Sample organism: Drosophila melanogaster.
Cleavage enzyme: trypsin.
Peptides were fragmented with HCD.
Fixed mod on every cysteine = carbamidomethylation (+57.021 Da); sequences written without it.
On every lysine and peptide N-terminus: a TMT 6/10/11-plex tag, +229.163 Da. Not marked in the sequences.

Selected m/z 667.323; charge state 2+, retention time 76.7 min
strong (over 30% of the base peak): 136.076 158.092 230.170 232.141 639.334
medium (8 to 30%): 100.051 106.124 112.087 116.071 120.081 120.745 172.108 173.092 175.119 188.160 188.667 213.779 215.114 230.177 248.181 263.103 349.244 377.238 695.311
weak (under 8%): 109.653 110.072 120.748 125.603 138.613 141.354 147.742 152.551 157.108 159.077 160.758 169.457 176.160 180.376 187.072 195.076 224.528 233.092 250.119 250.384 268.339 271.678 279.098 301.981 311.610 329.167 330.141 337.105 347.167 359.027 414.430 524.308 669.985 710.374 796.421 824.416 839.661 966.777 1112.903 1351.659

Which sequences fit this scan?
FFDANYDGR
Assignment confidence: high

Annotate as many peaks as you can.
232.141: y2
230.170: cleaved tag
136.076: imm Y
158.092: y1-NH3
639.334: b3
175.119: y1
120.081: imm F
695.311: y6
215.114: y2-NH3
349.244: a1
377.238: b1
112.087: imm R-NH3
263.103: internal FD
279.098: internal YD
710.374: b4
330.141: y3-NH3
524.308: b2
824.416: b5
347.167: y3
159.077: internal DA-CO
187.072: internal DA
796.421: a5
157.108: y1-H2O

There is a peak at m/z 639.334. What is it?
Ion: b3. m/z: 639.334. Corresponds to the first 3 residues (FFD), charge 1+.

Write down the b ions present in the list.
b1, b2, b3, b4 and b5.

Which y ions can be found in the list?
y1, y2, y3 and y6.